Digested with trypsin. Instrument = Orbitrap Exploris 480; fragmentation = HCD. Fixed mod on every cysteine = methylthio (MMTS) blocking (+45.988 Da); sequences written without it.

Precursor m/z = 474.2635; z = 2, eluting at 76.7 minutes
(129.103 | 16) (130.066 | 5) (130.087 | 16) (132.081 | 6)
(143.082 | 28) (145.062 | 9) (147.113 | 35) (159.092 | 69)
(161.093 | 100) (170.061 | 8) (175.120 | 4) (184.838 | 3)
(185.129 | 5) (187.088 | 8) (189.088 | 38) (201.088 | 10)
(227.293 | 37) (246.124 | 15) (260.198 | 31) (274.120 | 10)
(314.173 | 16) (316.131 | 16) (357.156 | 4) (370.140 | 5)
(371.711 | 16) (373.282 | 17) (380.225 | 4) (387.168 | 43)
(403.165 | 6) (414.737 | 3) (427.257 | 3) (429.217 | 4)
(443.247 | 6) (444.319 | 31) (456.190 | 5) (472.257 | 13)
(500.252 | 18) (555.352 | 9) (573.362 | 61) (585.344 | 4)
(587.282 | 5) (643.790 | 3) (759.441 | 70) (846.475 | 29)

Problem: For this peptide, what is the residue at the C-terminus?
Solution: Lysine (K).

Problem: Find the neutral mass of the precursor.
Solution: Multiplying (m/z − 1.00728) by 2 gives a neutral mass of 946.512 Da.

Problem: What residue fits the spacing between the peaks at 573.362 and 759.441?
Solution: The spacing of 186.079 matches tryptophan (W), whose residue mass is 186.079.

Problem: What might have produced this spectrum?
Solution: TSWEAILK (secure)

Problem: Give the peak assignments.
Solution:
ion	m/z
a2	161.093
y6	759.441
imm(W)	159.092
y5	573.362
internal WEA	387.168
b2	189.088
y1	147.113
y4	444.319
y2	260.198
y7	846.475
internal WEAI	500.252
y3	373.282
y1-NH3	130.087
y1-H2O	129.103
y6-NH3++	371.711
internal EAI	314.173
internal WE	316.131
internal SW-CO	246.124
internal EA	201.088
internal SW	274.120
y5-H2O	555.352
internal SWE	403.165
internal AI	185.129
y6++	380.225
b3-H2O	357.156
y7-H2O++	414.737
internal EAIL	427.257